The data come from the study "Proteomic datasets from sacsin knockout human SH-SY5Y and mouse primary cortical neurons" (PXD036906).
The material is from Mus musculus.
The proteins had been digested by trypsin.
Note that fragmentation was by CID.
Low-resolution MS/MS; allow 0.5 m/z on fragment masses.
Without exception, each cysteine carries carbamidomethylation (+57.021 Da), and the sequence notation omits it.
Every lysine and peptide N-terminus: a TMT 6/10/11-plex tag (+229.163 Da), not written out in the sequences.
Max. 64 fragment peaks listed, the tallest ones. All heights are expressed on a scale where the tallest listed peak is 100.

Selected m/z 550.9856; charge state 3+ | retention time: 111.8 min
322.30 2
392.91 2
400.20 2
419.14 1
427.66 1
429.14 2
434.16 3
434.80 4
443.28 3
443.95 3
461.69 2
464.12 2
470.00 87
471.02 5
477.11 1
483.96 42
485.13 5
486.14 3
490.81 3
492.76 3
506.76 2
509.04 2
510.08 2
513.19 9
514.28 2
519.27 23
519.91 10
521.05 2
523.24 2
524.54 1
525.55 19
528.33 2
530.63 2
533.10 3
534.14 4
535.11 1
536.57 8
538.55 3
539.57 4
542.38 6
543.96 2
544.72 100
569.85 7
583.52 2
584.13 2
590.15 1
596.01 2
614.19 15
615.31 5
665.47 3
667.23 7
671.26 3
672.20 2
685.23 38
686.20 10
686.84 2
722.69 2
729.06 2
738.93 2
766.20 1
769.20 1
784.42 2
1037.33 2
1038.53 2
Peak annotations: 400.20 [b2], 443.28 [y7(2+)], 483.96 [b8(2+)], 513.19 [b3], 514.28 [b3 13C], 519.27 [b9(2+) or y9-18(2+)], 528.33 [y9(2+)], 544.72 [p-18(3+)], 569.85 [y10(2+)], 614.19 [y4], 615.31 [y4 13C], 665.47 [b11(2+)], 667.23 [y5-18], 685.23 [y5], 686.20 [y5 13C], 738.93 [b12(2+)], 784.42 [y6]
Assignment: VALT[-18.0106]GLTVAEYFR (0.65) / VALTGLTVAE[-18.0106]YFR (0.20) / something unlisted (0.15)
Taxon: Mus musculus